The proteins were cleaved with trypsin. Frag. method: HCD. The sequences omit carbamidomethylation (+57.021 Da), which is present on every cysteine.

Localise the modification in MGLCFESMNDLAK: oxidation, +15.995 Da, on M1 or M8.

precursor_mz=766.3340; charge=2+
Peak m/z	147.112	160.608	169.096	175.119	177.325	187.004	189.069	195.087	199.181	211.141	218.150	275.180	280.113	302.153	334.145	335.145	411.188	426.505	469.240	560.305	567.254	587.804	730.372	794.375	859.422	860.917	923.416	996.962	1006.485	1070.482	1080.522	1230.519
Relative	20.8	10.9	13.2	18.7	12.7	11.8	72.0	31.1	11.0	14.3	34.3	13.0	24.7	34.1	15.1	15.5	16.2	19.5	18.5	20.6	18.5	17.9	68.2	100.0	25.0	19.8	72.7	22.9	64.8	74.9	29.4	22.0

It is on M8, making the peptide MGLCFESM(ox)NDLAK. Checked against y7 at 794.375, y8 at 923.416 and y9 at 1070.482: M8 fits, no fit for M1.

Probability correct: 0.99
Ions assigned: y1 (147.11), y2 (218.15), y5 (560.31), y7 (794.38), y8 (923.42), y9 (1070.48), y10 (1230.52), b2 (189.07), b3 (302.15), y7-CH4SO (730.37), y9-CH4SO (1006.49)